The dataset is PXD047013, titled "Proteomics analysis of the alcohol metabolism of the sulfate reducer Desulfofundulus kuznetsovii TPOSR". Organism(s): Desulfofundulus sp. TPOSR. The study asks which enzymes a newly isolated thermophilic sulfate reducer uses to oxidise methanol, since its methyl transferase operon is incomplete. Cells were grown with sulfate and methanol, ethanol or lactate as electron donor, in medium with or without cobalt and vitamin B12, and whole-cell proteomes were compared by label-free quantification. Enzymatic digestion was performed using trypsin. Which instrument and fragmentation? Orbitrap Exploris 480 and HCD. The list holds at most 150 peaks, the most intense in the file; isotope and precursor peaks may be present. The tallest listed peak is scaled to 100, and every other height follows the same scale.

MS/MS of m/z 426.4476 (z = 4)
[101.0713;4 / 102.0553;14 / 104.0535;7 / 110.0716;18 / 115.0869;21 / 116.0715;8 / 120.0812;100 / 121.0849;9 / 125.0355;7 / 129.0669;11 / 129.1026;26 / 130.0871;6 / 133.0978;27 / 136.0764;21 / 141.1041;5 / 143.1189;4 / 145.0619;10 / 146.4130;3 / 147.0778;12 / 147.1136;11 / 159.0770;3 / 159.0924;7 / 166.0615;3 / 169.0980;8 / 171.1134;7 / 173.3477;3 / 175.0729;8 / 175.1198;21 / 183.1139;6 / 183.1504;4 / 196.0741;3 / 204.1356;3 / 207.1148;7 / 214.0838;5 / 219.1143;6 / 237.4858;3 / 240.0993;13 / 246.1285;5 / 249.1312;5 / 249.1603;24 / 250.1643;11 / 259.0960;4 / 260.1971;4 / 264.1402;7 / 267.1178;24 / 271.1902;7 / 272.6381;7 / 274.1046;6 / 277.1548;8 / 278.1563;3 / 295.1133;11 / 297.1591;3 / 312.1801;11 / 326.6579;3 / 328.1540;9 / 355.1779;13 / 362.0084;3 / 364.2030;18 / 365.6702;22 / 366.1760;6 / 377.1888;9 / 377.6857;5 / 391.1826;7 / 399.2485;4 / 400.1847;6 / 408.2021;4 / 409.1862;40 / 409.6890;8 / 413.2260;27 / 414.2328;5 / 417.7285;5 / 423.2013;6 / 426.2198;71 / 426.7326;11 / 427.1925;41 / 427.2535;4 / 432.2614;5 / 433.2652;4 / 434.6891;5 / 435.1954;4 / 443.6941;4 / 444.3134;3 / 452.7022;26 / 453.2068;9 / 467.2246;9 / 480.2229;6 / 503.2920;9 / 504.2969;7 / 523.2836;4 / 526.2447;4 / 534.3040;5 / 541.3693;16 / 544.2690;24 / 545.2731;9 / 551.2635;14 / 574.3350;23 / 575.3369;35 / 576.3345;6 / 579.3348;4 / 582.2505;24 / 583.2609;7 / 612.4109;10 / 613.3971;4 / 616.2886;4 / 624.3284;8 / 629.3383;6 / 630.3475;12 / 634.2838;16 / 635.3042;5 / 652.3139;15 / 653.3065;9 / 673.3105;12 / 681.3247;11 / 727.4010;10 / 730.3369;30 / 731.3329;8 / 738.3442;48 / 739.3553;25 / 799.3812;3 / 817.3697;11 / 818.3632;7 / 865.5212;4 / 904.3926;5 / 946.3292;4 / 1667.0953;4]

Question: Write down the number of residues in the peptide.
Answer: Number of residues: 16.

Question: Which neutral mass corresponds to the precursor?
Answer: Computed: 1701.761 Da. Method: (m/z − 1.00728) × 4.

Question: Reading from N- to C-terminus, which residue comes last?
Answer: Arginine, symbol R.

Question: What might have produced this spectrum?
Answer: DGIHGATFSSGEMTHR
Chance of being right: 99%

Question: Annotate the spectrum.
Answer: imm(E) 102.0553; imm(M) 104.0535; imm(H) 110.0716; imm(F) 120.0812; imm(F)+i 121.0849; a2 145.0619; y1 175.1198; y3²⁺ 207.1148; y4²⁺ 272.6381; SGE internal 274.1046; y2 312.1801; b7²⁺ 326.6579; y5-H2O²⁺ 328.1540; y6²⁺ 365.6702; b8-H2O²⁺ 391.1826; y7²⁺ 409.1862; y7²⁺+i 409.6890; y3 413.2260; y3+i 414.2328; b4 423.2013; y8-H2O²⁺ 443.6941; y8²⁺ 452.7022; y8²⁺+i 453.2068; b5 480.2229; y9²⁺ 526.2447; y4 544.2690; y4+i 545.2731; b6 551.2635; b7 652.3139; y5 673.3105; y6 730.3369; b8 799.3812; y7 817.3697; y8 904.3926

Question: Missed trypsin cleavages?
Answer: No.

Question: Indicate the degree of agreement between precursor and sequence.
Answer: The calculated m/z is 426.4455, so the error is +4.9 ppm.

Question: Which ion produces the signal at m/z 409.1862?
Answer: The ion observed at m/z 409.1862 is y7²⁺. It represents the last 7 residues (SGEMTHR), charge 2+.